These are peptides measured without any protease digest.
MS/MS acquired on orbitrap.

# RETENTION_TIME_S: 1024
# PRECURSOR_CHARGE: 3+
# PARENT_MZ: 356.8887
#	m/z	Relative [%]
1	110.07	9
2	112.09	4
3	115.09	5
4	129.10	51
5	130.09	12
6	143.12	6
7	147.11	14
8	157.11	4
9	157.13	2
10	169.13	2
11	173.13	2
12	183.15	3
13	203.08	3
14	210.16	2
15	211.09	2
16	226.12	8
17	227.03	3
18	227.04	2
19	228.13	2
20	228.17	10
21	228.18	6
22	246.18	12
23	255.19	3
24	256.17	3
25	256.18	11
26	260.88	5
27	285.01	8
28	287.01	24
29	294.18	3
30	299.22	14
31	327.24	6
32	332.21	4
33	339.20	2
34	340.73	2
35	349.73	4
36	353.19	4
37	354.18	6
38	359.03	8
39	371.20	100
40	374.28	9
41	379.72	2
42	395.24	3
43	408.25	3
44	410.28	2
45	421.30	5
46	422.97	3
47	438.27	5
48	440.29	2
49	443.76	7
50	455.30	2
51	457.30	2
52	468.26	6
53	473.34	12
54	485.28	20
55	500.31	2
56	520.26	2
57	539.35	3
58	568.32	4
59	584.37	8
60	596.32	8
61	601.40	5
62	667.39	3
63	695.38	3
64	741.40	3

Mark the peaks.
  371.20 b(3)
  129.10 y(1)-H2O
  147.11 y(1)
  473.34 y(4)
  246.18 y(2)
  130.09 y(1)-NH3
  256.18 b(2)
  228.17 y(2)-H2O
  374.28 y(3)
  584.37 y(5)-NH3
  226.12 b(4)-NH3++
  596.32 b(5)
  327.24 int(VKV)
  354.18 b(3)-NH3
  228.18 a(2)
  468.26 b(4)
  601.40 y(5)
  112.09 R-NH3 immonium
  568.32 a(5)
  353.19 b(3)-H2O
  349.73 y(6)++
  667.39 a(6)
  695.38 b(6)
  455.30 int(QVKV)
  228.13 int(QV)

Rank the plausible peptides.
RVDPQVKVK
Est. probability: 99%